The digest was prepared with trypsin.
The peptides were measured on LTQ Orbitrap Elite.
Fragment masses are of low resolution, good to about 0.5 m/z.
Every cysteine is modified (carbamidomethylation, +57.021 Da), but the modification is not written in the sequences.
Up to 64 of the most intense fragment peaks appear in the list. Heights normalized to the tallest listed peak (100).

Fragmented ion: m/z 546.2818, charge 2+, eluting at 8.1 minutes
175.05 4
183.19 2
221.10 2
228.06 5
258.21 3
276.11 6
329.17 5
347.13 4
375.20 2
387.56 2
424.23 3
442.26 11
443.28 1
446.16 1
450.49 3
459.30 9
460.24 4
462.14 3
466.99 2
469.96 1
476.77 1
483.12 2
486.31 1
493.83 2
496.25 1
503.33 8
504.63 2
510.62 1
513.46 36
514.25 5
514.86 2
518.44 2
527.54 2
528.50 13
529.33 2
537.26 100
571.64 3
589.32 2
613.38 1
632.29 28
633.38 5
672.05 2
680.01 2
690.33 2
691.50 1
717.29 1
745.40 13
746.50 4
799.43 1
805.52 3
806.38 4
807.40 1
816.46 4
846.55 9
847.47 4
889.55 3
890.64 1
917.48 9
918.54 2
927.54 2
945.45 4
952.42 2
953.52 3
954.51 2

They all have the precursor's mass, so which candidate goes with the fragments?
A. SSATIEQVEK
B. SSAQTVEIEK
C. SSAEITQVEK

Choose A, SSATIEQVEK. Per candidate, the matched b and y ions number 15 for A, 8 for B and 11 for C.

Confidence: very high, 99%
Assignments: 175.05 -> b2; 228.06 -> b3-H2O; 258.21 -> y2-H2O; 276.11 -> y2; 329.17 -> b4-H2O; 347.13 -> b4; 442.26 -> b5-H2O; 443.28 -> b5-H2O iso1; 459.30 -> y8(2+); 460.24 -> b5; 503.33 -> y4; 537.26 -> precursor-H2O(2+); 632.29 -> y5; 633.38 -> y5 iso1; 745.40 -> y6; 746.50 -> y6 iso1; 816.46 -> b8; 846.55 -> y7; 847.47 -> y7 iso1; 917.48 -> y8; 918.54 -> y8 iso1; 945.45 -> b9